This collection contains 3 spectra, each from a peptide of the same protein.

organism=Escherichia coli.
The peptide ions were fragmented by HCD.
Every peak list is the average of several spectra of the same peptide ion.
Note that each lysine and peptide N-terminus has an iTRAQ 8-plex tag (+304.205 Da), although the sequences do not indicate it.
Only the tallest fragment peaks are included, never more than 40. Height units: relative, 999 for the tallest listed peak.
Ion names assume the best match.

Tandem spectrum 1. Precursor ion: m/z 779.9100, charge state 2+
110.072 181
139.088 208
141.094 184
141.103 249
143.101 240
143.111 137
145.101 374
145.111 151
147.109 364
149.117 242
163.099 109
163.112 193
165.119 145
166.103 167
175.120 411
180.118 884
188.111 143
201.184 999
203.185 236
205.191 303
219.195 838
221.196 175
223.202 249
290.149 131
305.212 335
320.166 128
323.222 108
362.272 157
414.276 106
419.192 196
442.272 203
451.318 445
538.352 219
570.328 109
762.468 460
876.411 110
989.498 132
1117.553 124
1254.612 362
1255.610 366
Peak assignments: 175.120 (y1 +R) | 290.149 (y2 +D) | 419.192 (y3 +E) | 876.411 (y8) | 989.498 (y9 +L) | 1117.553 (y10 +Q) | 442.272 (b1 +H) | 570.328 (b2 +Q) | 414.276 (a1) | 110.072 (imm. H) | 305.212 (whole tag)
First choice: HQLALTGDEDR
Match probability: 99%

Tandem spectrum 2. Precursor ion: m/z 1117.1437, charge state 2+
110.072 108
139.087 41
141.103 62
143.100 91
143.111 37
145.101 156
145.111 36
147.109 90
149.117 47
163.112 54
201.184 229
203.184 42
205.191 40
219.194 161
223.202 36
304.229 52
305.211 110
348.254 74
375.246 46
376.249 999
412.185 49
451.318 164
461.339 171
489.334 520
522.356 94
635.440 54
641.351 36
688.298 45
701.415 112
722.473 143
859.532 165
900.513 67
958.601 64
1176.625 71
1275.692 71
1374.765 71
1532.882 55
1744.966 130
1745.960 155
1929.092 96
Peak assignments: 451.318 (y1 +K) | 522.356 (y2 +A) | 635.440 (y3 +L) | 722.473 (y4 +S) | 859.532 (y5 +H) | 958.601 (y6 +V) | 1532.882 (y11) | 1744.966 (y13 +PD) | 376.249 (b1 +A) | 489.334 (b2 +L) | 701.415 (b4 +PD) | 900.513 (b6 +AQ) | 1176.625 (b8 +FE) | 1275.692 (b9 +V) | 1374.765 (b10 +V) | 348.254 (a1) | 461.339 (a2) | 412.185 (int. PDAQ) | 688.298 (int. PDAQFE) | 110.072 (imm. H) | 305.211 (whole tag) | 1745.960 (y13+i)
First choice: ALPDAQFEVVHSLAK
Match probability: 99%

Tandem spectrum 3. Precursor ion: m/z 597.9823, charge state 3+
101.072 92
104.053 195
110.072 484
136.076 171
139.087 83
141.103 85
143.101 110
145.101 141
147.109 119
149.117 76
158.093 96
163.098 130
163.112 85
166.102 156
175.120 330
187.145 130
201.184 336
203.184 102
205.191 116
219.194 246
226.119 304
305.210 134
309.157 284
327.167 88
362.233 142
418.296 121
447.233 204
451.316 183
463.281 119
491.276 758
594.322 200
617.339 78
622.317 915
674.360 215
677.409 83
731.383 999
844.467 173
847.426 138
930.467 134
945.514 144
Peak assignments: 175.120 (y1 +R) | 447.233 (y4 +GQS) | 617.339 (y6 +GI) | 674.360 (y7 +G) | 731.383 (y8 +G) | 844.467 (y9 +I) | 945.514 (y10 +T) | 362.233 (b1 +G) | 491.276 (b2 +E) | 622.317 (b3 +M) | 847.426 (b5 +PQ) | 158.093 (y1-NH3) | 930.467 (b6-H2O) | 463.281 (a2) | 594.322 (a3) | 226.119 (int. PQ) | 309.157 (int. PQT-H2O) | 327.167 (int. PQT) | 101.072 (imm. Q) | 104.053 (imm. M) | 305.210 (whole tag)
First choice: GEMPQTIGGGIGQSR
Match probability: 99%

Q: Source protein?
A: Aspartate--ammonia ligase (asnA, P00963).

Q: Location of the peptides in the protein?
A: ALPDAQFEVVHSLAK (61-75), HQLALTGDEDR (263-273), GEMPQTIGGGIGQSR (285-299).

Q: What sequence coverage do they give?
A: 41 of 330 amino acid residues (12%).